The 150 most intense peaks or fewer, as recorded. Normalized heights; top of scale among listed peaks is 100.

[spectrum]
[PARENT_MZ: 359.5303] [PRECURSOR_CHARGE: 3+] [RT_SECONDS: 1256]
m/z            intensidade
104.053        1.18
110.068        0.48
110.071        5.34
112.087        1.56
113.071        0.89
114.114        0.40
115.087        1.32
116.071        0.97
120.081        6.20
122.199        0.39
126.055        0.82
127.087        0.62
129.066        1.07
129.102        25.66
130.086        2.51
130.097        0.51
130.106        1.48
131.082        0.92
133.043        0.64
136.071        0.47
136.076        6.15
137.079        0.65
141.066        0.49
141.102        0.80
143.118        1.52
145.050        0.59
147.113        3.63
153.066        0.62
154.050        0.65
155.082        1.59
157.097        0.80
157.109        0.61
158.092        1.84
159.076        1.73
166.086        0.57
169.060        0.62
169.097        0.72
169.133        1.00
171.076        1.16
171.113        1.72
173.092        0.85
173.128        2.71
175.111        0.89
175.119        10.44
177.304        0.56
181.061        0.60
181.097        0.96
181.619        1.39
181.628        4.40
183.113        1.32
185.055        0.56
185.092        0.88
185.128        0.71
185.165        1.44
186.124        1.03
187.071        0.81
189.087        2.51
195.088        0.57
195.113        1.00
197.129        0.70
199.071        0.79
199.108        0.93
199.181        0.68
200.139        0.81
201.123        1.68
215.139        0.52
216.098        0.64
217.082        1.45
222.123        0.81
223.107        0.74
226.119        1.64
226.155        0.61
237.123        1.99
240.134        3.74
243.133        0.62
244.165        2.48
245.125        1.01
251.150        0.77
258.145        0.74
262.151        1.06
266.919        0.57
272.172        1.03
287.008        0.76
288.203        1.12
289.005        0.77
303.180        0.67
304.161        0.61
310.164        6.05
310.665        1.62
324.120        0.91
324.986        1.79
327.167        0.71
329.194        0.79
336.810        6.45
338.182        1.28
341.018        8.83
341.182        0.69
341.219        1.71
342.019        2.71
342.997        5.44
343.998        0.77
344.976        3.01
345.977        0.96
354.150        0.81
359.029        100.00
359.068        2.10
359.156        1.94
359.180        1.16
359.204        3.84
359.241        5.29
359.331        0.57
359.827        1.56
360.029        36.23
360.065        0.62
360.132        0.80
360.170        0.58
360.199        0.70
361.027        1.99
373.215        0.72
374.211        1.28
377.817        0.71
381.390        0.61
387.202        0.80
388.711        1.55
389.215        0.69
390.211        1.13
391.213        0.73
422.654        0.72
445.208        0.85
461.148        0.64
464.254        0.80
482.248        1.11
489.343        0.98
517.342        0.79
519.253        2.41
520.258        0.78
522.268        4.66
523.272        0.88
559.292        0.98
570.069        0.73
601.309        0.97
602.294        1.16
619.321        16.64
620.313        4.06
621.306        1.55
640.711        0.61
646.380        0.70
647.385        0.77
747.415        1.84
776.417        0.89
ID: LSEKPPYSR - confident
Calculated mass: 1075.5662 Da
Precursor mass error: +2.7 ppm
Share of listed intensity explained: 17%
Neutral mass: 1075.569 Da
Peak labels: 175.119 = y1+ +R, 262.151 = y2+ +S, 522.268 = y4+ +PY, 619.321 = y5+ +P, 310.164 = y5++, 747.415 = y6+ +K, 374.211 = y6++, 482.248 = y8++ +SE, 201.123 = b2+ +LS, 157.109 = y1-H2O+, 158.092 = y1-NH3+, 245.125 = y2-NH3+, 601.309 = y5-H2O+, 602.294 = y5-NH3+, 183.113 = b2-H2O+, 173.128 = a2+, 445.208 = int PPYS, 112.087 = imm R-NH3, 136.076 = imm Y, 137.079 = imm Y M+1, 310.665 = y5++ M+1, 523.272 = y4+ M+1

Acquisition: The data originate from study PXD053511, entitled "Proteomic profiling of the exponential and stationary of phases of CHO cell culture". The origin of the sample is Cricetulus griseus. Recorded for this sample: strain: CHO-K1GS (non-antibody producing); material: cell pellet; medium: CD FortiCHO with 4 mM L-glutamine; treatment: cycloheximide before harvest; dose: 100 µg/ml for 5 min; time: 96 h (exponential phase). The digest was prepared with trypsin. The measurements used Orbitrap Eclipse as the mass spectrometer and HCD for fragmentation.